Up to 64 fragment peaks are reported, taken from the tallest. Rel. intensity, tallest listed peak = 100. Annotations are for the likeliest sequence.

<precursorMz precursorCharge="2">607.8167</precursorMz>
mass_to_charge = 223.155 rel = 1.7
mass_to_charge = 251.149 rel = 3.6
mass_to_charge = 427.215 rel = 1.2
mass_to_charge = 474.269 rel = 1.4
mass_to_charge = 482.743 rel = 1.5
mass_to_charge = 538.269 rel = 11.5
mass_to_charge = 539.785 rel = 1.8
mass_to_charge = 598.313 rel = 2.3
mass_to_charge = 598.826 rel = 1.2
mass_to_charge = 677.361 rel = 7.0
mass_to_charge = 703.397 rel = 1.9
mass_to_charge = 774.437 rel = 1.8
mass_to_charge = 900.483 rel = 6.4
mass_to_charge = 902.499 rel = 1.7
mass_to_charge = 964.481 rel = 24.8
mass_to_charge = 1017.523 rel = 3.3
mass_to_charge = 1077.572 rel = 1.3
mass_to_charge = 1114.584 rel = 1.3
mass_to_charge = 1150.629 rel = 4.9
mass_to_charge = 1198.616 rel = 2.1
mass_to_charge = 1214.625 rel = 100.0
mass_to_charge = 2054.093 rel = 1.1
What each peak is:
538.269	y4
964.481	y7
482.743	y7++
1077.572	y8
251.149	b2
677.361	b5
474.269	y4-CH4SO
900.483	y7-CH4SO
223.155	a2
1214.625	p
427.215	internal PK(+86.04)D
Interpretation: HLPK(+86.04)DPM(+15.99)FK (low, 40%)
Measured neutral mass: 1213.619 Da

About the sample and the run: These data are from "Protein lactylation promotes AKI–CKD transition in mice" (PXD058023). The sample under study is from Mus musculus. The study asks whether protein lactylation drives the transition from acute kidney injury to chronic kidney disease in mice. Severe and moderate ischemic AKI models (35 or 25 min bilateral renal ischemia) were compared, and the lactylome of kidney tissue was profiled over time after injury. Experimental condition: material: kidney. Cleaved with trypsin. The spectra were recorded on timsTOF Pro. These are deconvoluted peaks, so an ion of higher charge, the precursor included, can appear at its 1+ m/z.